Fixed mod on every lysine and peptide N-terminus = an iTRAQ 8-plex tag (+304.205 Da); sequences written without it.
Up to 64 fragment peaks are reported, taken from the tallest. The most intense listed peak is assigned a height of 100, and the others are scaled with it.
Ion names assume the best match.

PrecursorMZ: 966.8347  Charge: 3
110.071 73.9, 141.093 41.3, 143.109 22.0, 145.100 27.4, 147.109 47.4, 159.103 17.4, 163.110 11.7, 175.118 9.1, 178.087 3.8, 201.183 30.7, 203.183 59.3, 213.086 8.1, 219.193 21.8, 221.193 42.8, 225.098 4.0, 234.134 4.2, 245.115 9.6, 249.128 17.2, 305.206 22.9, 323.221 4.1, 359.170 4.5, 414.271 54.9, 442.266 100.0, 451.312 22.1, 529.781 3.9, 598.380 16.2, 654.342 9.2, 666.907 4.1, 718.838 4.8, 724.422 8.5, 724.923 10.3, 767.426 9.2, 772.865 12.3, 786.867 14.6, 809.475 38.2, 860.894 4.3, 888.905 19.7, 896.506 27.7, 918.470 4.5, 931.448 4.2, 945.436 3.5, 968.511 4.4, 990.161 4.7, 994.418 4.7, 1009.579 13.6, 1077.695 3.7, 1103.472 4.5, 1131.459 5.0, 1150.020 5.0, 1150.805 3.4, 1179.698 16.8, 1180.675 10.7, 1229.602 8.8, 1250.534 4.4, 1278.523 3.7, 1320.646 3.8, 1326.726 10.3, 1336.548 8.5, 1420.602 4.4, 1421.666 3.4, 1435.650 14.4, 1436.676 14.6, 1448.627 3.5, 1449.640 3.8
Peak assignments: 451.312: y1; 598.380: y2; 809.475: y4; 896.506: y5; 1009.579: y6; 1179.698: y8; 442.266: b1; 654.342: b3; 767.426: b4; 529.781: b7 2+; 1320.646: b9; 1435.650: b10; 786.867: b11 2+; 888.905: b13 2+; 945.436: b14 2+; 414.271: a1; 213.086: int. PD; 359.170: int. PNF; 110.071: imm. H
Best candidate: HPDLSGFFDN(deam)HFGLISPNFK (confidence 98%)
Molecular formula: C122[13C]14H196N32[15N]2O36; Monoisotopic mass: 2897.4962 Da; Precursor mass error: -4.8 ppm; Explained intensity: 45%; Backbone bonds with an ion: 14 of 19; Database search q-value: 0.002; Residues the ladder does not order: P2-D3, S5-F7, F8-D9, P17-N18

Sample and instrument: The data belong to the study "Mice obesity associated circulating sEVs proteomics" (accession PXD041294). Conditions of this sample: organism: Mus musculus; strain: C57BL/6; material: circulating small extracellular vesicles from blood; extract: ultracentrifugation-purified small extracellular vesicles, tryptic peptides; diet: control diet and high fat diet samples mixed (iTRAQ). Digestion: trypsin. Mass spectrometer used: Q Exactive.